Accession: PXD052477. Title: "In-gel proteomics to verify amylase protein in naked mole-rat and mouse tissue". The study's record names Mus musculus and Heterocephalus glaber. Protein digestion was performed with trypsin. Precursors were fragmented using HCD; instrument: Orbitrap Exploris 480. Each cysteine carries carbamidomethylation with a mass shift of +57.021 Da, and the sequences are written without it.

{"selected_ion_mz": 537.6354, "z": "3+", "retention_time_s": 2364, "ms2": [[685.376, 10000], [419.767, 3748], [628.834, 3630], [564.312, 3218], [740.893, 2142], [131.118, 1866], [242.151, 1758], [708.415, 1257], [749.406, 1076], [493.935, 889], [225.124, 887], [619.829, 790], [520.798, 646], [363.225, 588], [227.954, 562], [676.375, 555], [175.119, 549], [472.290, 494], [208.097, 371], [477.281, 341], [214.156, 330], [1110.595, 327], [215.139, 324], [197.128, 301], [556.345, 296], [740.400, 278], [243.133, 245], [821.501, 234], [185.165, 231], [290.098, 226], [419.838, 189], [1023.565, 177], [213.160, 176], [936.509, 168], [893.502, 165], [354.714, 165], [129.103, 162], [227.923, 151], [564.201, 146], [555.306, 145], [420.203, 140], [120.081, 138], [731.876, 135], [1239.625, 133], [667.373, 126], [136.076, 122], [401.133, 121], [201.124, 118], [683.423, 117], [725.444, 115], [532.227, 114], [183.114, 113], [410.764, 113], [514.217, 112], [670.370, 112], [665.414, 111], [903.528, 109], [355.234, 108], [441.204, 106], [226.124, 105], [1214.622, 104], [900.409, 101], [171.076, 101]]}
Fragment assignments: y1 +R at 175.119, y4 +PLS at 472.290, y6 +PR at 725.444, y6++ at 363.225, y7++ +L at 419.767, y8++ +D at 477.281, y9++ +S at 520.798, y10++ +S at 564.312, y11++ +E at 628.834, y12++ +L at 685.376, y13++ +Q at 749.406, b2 +LQ at 242.151, b3 +L at 355.234, y6-NH3 at 708.415, y6-NH3++ at 354.714, y7-NH3 at 821.501, y7-H2O++ at 410.764, y9-NH3 at 1023.565, y10-NH3 at 1110.595, y10-H2O++ at 555.306, y11-NH3 at 1239.625, y11-H2O++ at 619.829, y12-H2O++ at 676.375, y13-H2O++ at 740.400, y13-NH3++ at 740.893, b2-NH3 at 225.124, a2 at 214.156, int LS-H2O at 183.114, int LS at 201.124, int LE-CO at 215.139, int LE at 243.133, int SSD at 290.098
First choice: LQLESSDLPRPLSR (prob. 99%)
Mods: none; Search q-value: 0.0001